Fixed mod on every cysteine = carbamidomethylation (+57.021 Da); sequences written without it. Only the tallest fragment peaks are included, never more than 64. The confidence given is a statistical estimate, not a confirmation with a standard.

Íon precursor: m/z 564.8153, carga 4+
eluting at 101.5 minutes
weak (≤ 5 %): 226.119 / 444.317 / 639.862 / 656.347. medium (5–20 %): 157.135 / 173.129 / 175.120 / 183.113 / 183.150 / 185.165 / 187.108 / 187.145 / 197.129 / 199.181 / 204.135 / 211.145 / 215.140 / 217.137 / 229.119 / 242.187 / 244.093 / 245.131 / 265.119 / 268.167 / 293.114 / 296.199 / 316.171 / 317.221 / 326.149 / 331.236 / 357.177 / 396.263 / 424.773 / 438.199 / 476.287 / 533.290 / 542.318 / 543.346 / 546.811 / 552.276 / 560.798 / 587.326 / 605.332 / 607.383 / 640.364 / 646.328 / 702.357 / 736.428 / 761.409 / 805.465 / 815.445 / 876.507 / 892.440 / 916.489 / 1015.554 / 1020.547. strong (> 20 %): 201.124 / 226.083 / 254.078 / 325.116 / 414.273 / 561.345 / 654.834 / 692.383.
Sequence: TSHLKQQELQDLVEYLKAL (fairly confident, 90%)
Monoisotopic mass: 2255.2161 Da | Error: +7.1 ppm | Backbone bonds with an ion: 7 of 18 | Precursor neutral mass: 2255.232 Da | Residues whose order the peaks leave open: T1-H3, L4-L9, Q10-D11, L12-V13, K17-L19
Assigned peaks: y3 (331.236) | y4 (444.317) | y5 (607.383) | y6 (736.428) | b3 (326.149) | b9(2+) (533.290) | b11(2+) (654.834)

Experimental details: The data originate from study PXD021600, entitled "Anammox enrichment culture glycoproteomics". The study's record names Candidatus Kuenenia stuttgartensis and Candidatus Brocadia sapporoensis. Sample conditions: material: enrichment culture biomass. Digest: trypsin. Which instrument and fragmentation? Q Exactive and HCD.